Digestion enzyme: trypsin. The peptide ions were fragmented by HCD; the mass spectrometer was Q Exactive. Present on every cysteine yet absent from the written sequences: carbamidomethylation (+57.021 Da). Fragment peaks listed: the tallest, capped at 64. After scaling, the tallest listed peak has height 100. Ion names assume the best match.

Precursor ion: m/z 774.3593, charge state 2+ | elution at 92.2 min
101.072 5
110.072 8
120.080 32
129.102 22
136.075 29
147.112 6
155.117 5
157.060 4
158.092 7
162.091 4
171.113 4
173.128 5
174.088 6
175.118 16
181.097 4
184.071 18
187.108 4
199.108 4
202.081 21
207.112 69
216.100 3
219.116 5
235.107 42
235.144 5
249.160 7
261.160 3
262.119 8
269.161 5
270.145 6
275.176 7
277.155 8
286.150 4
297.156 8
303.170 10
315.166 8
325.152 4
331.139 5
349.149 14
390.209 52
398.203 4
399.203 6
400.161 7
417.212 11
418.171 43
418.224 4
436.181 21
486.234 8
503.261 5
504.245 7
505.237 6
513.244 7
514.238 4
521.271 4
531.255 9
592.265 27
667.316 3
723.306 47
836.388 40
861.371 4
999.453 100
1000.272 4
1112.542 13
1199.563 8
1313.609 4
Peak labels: 175.118: y_1 +R; 390.209: y_4 +SGA; 505.237: y_5 +D; 592.265: y_6 +S; 723.306: y_7 +M; 836.388: y_8 +I; 999.453: y_9 +Y; 1112.542: y_10 +I; 1199.563: y_11 +S; 1313.609: y_12 +N; 235.107: b_2 +SF; 349.149: b_3 +N; 436.181: b_4 +S; 158.092: y_1-17; 286.150: y_3-17; 331.139: b_3-18; 418.171: b_4-18; 531.255: b_5-18; 207.112: a_2; 174.088: internal-NS-28; 184.071: internal-NS-18; 202.081: internal-NS; 249.160: internal-IY-28; 262.119: internal-FN; 277.155: internal-IY; 297.156: internal-NSI-18; 315.166: internal-NSI; 120.080: imm. F; 136.075: imm. Y
ID: SFNSIYIMSDSGAR
How sure: 99%
Alternatives: -
Mods: none; Molecular formula: C66H102N18O23S; Theoretical neutral mass: 1546.7086 Da; Error: -2.9 ppm; Intensity explained: 77%; Stretches of unproven order: S1-F2, S11-A13